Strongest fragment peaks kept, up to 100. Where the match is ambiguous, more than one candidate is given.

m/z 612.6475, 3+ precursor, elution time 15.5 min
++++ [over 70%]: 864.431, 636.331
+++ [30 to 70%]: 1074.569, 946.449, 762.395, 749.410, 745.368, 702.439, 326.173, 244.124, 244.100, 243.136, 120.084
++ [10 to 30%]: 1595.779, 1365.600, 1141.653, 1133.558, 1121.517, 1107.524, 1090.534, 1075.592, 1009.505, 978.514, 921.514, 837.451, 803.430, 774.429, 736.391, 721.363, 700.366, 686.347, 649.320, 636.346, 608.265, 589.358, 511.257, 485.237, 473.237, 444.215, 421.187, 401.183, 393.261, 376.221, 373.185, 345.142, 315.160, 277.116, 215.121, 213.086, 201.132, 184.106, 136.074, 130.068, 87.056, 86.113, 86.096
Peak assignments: 86.10 = immonium L/I, 136.07 = immonium Y, 373.19 = b3, 376.22 = y4, 473.24 = int(FPID), 636.33 = y6, 745.37 = b6-NH3, 749.41 = y7, 762.40 = b6, 864.43 = y8, 1074.57 = y10
Putative peptide: MQLELFPIDLPYASAK - fairly confident, 90%
Modified residues: none
Chemical formula: C86H134N18O24S
Explained intensity: 31%
Observed mass: 1834.921 Da
Order not shown by the fragments: M1-L3, E4-F6, P7-I8, P11-Y12, A13-K16

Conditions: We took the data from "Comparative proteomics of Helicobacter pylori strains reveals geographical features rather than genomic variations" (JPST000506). Conditions of this sample: organism: Helicobacter pylori. The protease used was trypsin.